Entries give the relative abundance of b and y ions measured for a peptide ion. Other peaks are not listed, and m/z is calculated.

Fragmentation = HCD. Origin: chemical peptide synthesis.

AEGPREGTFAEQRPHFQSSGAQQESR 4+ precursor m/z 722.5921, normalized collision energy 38
(175.119 570) y1; (201.087 200) b2; (258.108 100) b3; (262.151 700) y2; (355.161 120) b4
(391.194 230) y3; (511.262 120) b5; (519.252 490) y4; (555.269 80) b15+++; (646.978 70) b17+++
(647.311 410) y5; (648.309 190) y17+++; (681.313 70) y12++; (697.326 100) b7; (715.345 370) b13++
(718.348 450) y6; (763.871 120) b14++; (775.369 450) y7; (798.374 260) b8; (832.400 1000) b15++
(862.401 520) y8; (871.919 90) y15++; (877.420 70) y23+++; (896.427 70) y24+++; (905.935 200) b16++
(936.441 80) y16++; (939.441 100) y25+++; (945.442 290) b9; (949.433 850) y9; (971.959 130) y17++
(1016.480 130) b10; (1045.494 90) y18++; (1077.492 220) y10; (1085.507 90) b20++; (1145.522 230) b11
(1224.560 80) y11; (1458.672 80) y13

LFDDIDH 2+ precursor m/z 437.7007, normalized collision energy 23
(156.077 80) y1; (261.160 240) b2; (271.104 60) y2; (376.187 30) b3; (381.159 50) y6++
(384.188 40) y3; (491.214 10) b4; (499.215 90) y4; (614.242 1000) y5; (761.310 430) y6

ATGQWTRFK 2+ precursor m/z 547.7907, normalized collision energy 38
(147.113 1000) y1; (173.092 230) b2; (294.181 140) y2; (450.282 120) y3; (512.272 70) y8++
(551.330 330) y4; (737.409 770) y5; (865.468 120) y6; (922.489 520) y7

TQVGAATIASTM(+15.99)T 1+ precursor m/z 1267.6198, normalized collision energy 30
(230.114 944) b2; (267.101 426) y2; (329.182 648) b3; (368.149 407) y3; (455.181 296) y4
(457.241 629) b5; (526.218 407) y5; (528.278 796) b6; (629.325 1000) b7; (639.302 407) y6
(742.409 685) b8; (813.446 444) b9

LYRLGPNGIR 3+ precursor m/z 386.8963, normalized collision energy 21
(175.119 30) y1; (217.132 20) b3++; (277.155 10) b2; (278.664 80) y5++; (288.203 50) y2
(302.184 20) b5++; (307.174 10) y6++; (345.224 90) y3; (350.711 20) b6++; (407.732 10) b7++
(433.256 50) b3; (441.767 310) y8++; (459.267 90) y4; (523.299 1000) y9++; (556.320 30) y5
(603.361 120) b5; (613.342 20) y6

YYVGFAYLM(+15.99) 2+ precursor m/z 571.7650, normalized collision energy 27
(166.053 1000) y1; (279.137 520) y2; (327.134 330) b2; (426.202 40) b3; (442.201 150) y3
(513.238 100) y4; (660.306 30) y5; (701.329 120) b6; (717.328 70) y6; (816.396 100) y7
(864.393 70) b7

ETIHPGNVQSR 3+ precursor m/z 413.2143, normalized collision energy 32
(175.119 220) y1; (195.608 20) y3++; (231.098 20) b2; (262.151 710) y2; (379.201 100) y7++
(390.210 1000) y3; (447.731 70) y8++; (481.241 30) b4; (489.278 190) y4; (554.797 20) y10++
(603.321 60) y5; (660.342 140) y6; (749.358 30) b7; (757.395 410) y7

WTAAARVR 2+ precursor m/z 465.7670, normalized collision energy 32
(175.119 780) y1; (251.166 20) y4++; (274.187 200) y2; (286.685 90) y5++; (288.134 310) b2
(322.204 250) y6++; (359.171 20) b3; (372.727 600) y7++; (378.711 20) b7++; (430.288 50) y3
(501.326 160) y4; (572.363 280) y5; (643.400 1000) y6; (657.347 240) b6; (744.448 760) y7
(756.415 150) b7

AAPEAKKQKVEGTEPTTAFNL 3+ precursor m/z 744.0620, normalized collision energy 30
(132.102 160) y1; (143.081 160) b2; (240.134 40) b3; (246.145 730) y2; (369.177 90) b4
(393.213 130) y3; (440.214 100) b5; (476.782 20) b9++; (568.309 40) b6; (590.838 40) b11++
(619.349 20) b12++; (669.872 30) b13++; (696.404 70) b7; (734.394 560) b14++; (763.398 70) y7
(782.920 60) b15++; (833.444 220) b16++; (883.968 390) b17++; (919.486 1000) b18++; (993.021 390) b19++
(1050.042 110) b20++; (1180.668 50) b11; (1338.738 20) b13; (1467.780 80) b14

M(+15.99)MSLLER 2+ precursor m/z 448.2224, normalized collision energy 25
(175.119 100) y1; (279.083 250) b2; (304.162 160) y2; (366.115 80) b3; (417.246 250) y3
(479.199 10) b4; (530.330 280) y4; (617.362 1000) y5; (748.402 200) y6

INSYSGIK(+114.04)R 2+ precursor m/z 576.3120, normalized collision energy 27
(175.119 180) y1; (228.134 490) b2; (315.166 240) b3; (417.257 130) y2; (419.233 40) y6++
(462.749 110) y7++; (519.770 490) y8++; (587.362 300) y4; (674.394 800) y5; (837.458 370) y6
(924.490 1000) y7; (1038.533 290) y8

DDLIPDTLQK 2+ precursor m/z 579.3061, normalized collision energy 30
(147.113 10) y1; (231.061 130) b2; (275.171 40) y2; (344.145 490) b3; (351.195 50) y6++
(388.255 20) y3; (457.229 30) b4; (489.303 80) y4; (604.330 20) y5; (701.383 1000) y6
(814.467 100) y7; (927.551 20) y8

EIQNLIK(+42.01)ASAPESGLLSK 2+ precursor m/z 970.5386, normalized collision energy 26
(147.113 20) y1; (234.145 140) y2; (243.134 20) b2; (347.229 80) y3; (371.193 90) b3
(460.313 30) y4; (485.235 140) b4; (517.334 60) y5; (598.320 500) b5; (604.366 90) y6
(711.404 170) b6; (733.409 30) y7; (830.462 660) y8; (849.475 50) y16++; (881.509 130) b7
(901.499 340) y9; (952.546 170) b8; (988.531 660) y10; (1039.578 20) b9; (1059.568 780) y11
(1110.615 20) b10; (1229.674 1000) y12; (1342.758 560) y13; (1455.842 100) y14; (1569.885 110) y15

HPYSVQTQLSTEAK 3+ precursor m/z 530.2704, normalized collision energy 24
(147.113 40) y1; (218.150 150) y2; (235.119 140) b2; (268.140 10) y5++; (292.645 50) b5++
(324.682 60) y6++; (347.193 30) y3; (356.674 200) b6++; (388.711 60) y7++; (407.198 200) b7++
(439.235 140) y8++; (448.240 120) y4; (471.227 90) b8++; (485.214 170) b4; (503.264 40) y9++
(527.769 100) b9++; (535.272 920) y5; (571.285 20) b10++; (584.283 460) b5; (648.356 1000) y6
(712.341 510) b6; (776.415 300) y7; (813.389 110) b7; (877.463 510) y8; (941.448 200) b8
(1005.521 30) y9